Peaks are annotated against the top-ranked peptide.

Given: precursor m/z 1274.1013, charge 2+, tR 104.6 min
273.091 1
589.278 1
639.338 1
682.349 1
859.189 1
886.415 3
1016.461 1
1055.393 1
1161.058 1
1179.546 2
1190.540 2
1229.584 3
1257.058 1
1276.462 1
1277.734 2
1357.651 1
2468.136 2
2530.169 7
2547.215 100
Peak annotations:
y5+	589.28
y8+	886.42
y11+	1229.58
y12+	1357.65
b7-H2O+	682.35
p+	2547.22
First choice: QGSSLNLFEDVQITEPEAEPESK
Est. probability: 60%
Neutral mass: 2546.188 Da

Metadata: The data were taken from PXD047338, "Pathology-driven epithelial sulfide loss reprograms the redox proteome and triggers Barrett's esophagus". Sample from Homo sapiens. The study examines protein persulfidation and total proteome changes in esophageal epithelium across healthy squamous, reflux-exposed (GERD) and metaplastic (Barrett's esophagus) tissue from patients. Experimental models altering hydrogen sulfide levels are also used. Conditions of this sample: material: esophageal biopsy. Digestion enzyme: trypsin. Source instrument: timsTOF Pro 2.